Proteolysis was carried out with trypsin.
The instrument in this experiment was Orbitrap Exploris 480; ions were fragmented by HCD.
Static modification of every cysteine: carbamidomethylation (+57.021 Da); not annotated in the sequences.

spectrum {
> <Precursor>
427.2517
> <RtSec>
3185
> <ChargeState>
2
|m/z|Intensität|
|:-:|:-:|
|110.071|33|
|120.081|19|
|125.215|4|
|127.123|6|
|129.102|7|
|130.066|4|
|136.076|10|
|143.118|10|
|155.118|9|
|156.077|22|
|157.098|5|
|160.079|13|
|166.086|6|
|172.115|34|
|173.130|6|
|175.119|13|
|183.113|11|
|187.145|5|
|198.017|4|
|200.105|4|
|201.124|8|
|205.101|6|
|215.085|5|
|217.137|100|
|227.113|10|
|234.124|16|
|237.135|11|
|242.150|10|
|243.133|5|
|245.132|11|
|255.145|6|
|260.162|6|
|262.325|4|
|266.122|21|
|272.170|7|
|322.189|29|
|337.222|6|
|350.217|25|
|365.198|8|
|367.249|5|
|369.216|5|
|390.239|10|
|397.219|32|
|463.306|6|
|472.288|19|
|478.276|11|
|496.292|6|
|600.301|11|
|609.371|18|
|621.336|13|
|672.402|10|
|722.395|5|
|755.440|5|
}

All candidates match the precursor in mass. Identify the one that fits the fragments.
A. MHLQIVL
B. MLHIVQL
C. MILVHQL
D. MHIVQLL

C - MILVHQL. Matched b and y ion counts: 1 for A, 4 for B, 6 for C and 1 for D.

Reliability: secure, 98%
Peak assignments: {"imm H": 110.071, "a2": 217.137, "y2-H2O": 242.150, "y2-NH3": 243.133, "b2": 245.132, "y2": 260.162, "int. LVH": 350.217, "y3": 397.219, "int. ILVH": 463.306, "y4-H2O": 478.276, "y4": 496.292, "y5": 609.371, "b6": 722.395}